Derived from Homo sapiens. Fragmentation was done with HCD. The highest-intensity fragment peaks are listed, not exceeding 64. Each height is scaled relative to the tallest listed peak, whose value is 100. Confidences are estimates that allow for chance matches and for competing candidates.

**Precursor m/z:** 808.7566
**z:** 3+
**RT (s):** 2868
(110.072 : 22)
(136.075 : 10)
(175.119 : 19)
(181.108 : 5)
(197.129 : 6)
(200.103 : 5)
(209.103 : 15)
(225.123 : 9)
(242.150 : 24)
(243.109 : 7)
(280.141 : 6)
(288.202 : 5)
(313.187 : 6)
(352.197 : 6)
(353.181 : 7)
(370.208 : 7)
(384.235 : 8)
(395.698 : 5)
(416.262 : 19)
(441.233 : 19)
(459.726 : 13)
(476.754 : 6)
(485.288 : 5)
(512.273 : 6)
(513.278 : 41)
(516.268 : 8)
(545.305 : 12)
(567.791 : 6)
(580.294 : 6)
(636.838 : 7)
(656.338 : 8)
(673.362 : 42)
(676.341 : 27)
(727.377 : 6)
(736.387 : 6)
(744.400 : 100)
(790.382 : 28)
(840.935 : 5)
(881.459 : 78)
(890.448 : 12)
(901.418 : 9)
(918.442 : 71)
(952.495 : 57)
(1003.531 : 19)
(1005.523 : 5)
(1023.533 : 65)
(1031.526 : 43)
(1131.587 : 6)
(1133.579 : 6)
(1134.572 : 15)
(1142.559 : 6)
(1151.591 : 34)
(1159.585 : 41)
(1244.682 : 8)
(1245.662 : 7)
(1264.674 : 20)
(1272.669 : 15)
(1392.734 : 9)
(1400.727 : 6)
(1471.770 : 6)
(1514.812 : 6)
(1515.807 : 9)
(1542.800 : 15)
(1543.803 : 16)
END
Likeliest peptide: RLNEYNQLQLQAAHAQEQIR as its M+1 isotope
Assignment confidence: 0.90
PTMs: none
Bonds covered: 17 of 19
From protein: Alpha-S1-casein (CSN1S1, P47710)
Residues: 105-124
Species: Homo sapiens
Precursor neutral mass: 2423.248 Da (M+1 peak)
Residues whose order the peaks leave open: R1-N3
Labelled peaks:
175.119	y1
288.202	y2
416.262	y3
545.305	y4
673.362	y5
744.400	y6
881.459	y7
441.233	y7^2
952.495	y8
476.754	y8^2
1023.533	y9
512.273	y9^2
1151.591	y10
1264.674	y11
1392.734	y12
384.235	b3
513.278	b4
676.341	b5
790.382	b6
395.698	b6^2
918.442	b7
459.726	b7^2
1031.526	b8
516.268	b8^2
1159.585	b9
580.294	b9^2
1272.669	b10
636.838	b10^2
1400.727	b11
1471.770	b12
736.387	b12^2
1542.800	b13
656.338	y5-NH3
727.377	y6-NH3
1005.523	y9-H2O
1133.579	y10-H2O
1134.572	y10-NH3
567.791	y10-NH3^2
901.418	b7-NH3
1142.559	b9-NH3
890.448	a7
1003.531	a8
1131.587	a9
1244.682	a10
1514.812	a13
181.108	internal AH-CO
200.103	internal QA
209.103	internal AH
242.150	internal QL
243.109	internal NQ
280.141	internal AAH
313.187	internal LQA
370.208	internal QLQ
110.072	imm(H)
136.075	imm(Y)
1515.807	a13+i
1543.803	b13+i